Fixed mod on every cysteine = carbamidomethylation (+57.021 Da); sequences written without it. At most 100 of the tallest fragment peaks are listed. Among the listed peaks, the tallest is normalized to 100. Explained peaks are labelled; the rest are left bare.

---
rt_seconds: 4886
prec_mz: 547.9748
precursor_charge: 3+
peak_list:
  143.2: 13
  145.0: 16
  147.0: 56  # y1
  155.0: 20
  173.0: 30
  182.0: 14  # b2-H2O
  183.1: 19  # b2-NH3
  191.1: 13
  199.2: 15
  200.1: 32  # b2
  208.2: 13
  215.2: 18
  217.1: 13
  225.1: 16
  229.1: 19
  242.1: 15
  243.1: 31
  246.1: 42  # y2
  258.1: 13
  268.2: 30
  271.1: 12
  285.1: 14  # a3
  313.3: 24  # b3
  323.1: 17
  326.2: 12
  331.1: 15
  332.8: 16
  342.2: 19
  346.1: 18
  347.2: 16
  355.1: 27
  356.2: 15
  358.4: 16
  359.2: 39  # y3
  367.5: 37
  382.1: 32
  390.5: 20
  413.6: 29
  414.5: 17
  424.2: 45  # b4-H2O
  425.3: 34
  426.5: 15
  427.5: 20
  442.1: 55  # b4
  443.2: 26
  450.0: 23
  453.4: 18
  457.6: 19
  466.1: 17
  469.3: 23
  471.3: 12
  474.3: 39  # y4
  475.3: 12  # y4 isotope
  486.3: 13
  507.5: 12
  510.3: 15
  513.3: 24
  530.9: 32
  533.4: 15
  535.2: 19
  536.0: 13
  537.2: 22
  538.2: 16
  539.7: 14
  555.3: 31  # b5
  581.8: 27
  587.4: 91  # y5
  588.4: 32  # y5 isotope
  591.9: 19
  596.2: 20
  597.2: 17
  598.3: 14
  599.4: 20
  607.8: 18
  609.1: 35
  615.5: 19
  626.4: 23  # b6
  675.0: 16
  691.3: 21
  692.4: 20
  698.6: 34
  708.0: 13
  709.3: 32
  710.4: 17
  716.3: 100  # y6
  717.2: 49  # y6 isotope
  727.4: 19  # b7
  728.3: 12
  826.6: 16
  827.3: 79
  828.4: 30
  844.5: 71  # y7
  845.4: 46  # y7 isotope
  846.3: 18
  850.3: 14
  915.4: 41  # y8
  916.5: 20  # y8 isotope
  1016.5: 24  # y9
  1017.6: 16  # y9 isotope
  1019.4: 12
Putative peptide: QALELATAQELDLVK
Probability correct: 99%
Modifications: none
Theoretical neutral mass: 1640.8985 Da
Precursor error: +2.5 ppm
Matched intensity: 39%
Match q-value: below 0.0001
Protein's organism: Filifactor alocis
Stretches of unproven order: Q1-A2

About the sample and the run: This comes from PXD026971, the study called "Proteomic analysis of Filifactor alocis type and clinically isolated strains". The origin of the sample is Filifactor alocis. Plate-grown cells (FAA, anaerobic, 3 days) suspended in PBS, digested with PreOmics iST kit; nano-LC C18 (EASY-Spray) 110 min gradient, Orbitrap Fusion DDA, HCD ion trap MS/MS; pooled reference sample for Progenesis label-free quantification. Recorded for this sample: material: cells; medium: fastidious anaerobe agar; time: 3 days; extract: tryptic digest (PreOmics iST). Digestion enzyme: trypsin. Measured on Orbitrap Fusion (HCD). Fragment m/z values are accurate only to about 0.5.